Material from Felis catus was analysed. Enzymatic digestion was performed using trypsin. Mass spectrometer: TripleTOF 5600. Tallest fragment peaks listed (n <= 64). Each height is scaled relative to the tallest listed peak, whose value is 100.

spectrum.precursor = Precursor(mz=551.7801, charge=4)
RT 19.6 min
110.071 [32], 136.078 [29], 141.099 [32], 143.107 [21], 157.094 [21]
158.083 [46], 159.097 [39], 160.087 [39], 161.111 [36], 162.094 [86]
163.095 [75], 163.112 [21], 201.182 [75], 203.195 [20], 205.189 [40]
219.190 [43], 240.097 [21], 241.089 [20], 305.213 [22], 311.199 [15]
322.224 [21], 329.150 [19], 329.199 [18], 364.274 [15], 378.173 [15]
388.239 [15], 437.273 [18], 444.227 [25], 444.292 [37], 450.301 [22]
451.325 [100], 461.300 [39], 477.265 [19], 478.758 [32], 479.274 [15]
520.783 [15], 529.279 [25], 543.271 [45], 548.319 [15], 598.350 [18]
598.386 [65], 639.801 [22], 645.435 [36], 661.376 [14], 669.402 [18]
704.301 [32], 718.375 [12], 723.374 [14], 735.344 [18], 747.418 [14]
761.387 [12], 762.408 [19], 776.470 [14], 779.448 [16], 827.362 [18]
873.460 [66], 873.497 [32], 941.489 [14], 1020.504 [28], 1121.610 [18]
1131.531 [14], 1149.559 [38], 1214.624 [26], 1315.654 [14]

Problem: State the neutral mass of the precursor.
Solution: The value is 2203.091 Da, the product of (m/z − 1.00728) and 4.

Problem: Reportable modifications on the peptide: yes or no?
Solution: Yes, the peptide bears an iTRAQ 8-plex tag on the N-terminus, oxidation on M6 and an iTRAQ 8-plex tag on K13.

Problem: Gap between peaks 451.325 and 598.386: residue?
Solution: The two peaks differ by 147.061; this matches phenylalanine (F), residue mass 147.068.

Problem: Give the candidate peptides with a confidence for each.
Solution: (+304.21)-RPAEDM(+15.99)EEEQAFK(+304.21) (very strong)

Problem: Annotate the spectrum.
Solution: 305.213 (cleaved tag); 451.325 (y1); 598.386 (y2); 639.801 (b8++); 873.460 (b5); 1020.504 (b6); 1131.531 (b7-H2O); 1149.559 (b7)

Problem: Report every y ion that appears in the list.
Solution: y1 and y2.

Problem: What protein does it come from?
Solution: Heterogeneous nuclear ribonucleoprotein K (HNRNPK, A0ABI7WK84), residues 22 to 34.

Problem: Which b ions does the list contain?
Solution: b5, b6, b7 and b8.